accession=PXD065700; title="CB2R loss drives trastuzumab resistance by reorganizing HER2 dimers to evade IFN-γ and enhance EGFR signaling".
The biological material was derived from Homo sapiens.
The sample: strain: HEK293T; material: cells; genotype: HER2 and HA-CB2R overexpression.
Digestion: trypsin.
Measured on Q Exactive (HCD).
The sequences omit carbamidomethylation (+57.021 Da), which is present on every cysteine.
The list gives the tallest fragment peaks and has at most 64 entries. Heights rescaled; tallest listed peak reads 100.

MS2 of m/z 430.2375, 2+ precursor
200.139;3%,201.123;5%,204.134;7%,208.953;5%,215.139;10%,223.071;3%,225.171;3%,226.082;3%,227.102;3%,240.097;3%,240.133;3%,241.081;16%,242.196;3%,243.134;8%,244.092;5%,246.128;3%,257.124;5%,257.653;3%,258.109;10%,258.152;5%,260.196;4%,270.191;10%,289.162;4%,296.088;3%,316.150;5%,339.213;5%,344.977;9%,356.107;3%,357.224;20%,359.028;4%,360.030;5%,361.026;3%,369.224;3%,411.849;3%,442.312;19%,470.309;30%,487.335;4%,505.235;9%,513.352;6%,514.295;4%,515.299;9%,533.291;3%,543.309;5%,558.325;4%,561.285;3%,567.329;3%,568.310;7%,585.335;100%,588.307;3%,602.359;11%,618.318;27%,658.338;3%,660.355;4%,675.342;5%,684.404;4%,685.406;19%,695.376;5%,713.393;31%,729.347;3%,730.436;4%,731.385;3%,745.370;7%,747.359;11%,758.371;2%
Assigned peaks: 585.335 (b5); 713.393 (b6); 470.309 (b4); 357.224 (b3); 442.312 (a4); 258.109 (y2-NH3); 270.191 (b2); 568.310 (b5-NH3); 201.123 (IS internal); 244.092 (DQ internal); 695.376 (b6-H2O); 257.124 (y2-H2O); 339.213 (b3-H2O); 316.150 (SLD internal); 242.196 (a2); 567.329 (b5-H2O)
Assignment: RISLDQQ 85%
Mods: none; Elemental formula: C35H62N12O13; Calculated mass: 858.4559 Da; Intensity explained: 49%; Bond coverage: 5 of 6; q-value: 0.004; Protein: RING finger and CHY zinc finger domain-containing protein 1 (RCHY1, Q96PM5); Position in protein: 255-261; Species: Homo sapiens; Observed mass: 858.460 Da